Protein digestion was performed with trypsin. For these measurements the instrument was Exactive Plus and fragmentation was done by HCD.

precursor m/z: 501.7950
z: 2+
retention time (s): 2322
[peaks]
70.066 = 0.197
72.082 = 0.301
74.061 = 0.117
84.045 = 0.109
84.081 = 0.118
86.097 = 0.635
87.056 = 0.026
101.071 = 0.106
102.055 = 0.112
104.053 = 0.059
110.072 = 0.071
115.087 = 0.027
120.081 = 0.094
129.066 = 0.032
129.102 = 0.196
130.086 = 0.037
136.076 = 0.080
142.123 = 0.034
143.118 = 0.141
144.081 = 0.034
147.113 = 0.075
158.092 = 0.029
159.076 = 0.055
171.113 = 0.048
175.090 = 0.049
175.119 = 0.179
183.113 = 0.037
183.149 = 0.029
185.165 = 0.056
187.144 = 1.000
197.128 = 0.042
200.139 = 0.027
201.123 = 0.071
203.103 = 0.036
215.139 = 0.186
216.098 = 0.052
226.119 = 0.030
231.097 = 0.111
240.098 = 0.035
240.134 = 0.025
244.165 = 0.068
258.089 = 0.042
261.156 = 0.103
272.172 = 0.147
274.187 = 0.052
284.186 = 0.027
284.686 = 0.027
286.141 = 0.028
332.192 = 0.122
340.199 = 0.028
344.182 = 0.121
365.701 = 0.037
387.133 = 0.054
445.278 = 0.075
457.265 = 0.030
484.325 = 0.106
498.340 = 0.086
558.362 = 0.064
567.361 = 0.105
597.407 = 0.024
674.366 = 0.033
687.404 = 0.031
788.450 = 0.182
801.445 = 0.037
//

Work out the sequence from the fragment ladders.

A neutral mass of 1001.575 Da follows from the precursor at m/z 501.7950 with charge 2+.

y series, read from the C-terminus, beginning at water plus a proton (19.018):
y1 147.113: +128.095 = K
y2 261.156: +114.043 = N
y3 332.192: +71.036 = A
y4 445.278: +113.086 = L/I
y5 558.362: +113.084 = L/I
y6 687.404: +129.042 = E
y7 788.450: +101.046 = T
From the last y ion up to MH+: 214.13 = a mass that would fit L/I + T

Result: (214.13 Da)TELLANK, incomplete where a mass is shown. Each L may be isoleucine.

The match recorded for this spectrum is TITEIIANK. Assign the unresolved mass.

214.13 = TI (calculated 214.132)
Total: 1001.576 Da calculated, 1001.575 Da from the precursor.

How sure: 0.99
Peak annotations:
147.113,y(1)+ +K
261.156,y(2)+ +N
332.192,y(3)+ +A
445.278,y(4)+ +I
558.362,y(5)+ +I
687.404,y(6)+ +E
788.450,y(7)+ +T
215.139,b(2)+ +TI
129.102,y(1)-H2O+
130.086,y(1)-NH3+
197.128,b(2)-H2O+
74.061,a(1)+
187.144,a(2)+
203.103,int(TE-CO)
231.097,int(TE)
344.182,int(ITE)
457.265,int(ITEI)
84.045,imm E-H2O
84.081,imm K-NH3
86.097,imm L/I
87.056,imm N
102.055,imm E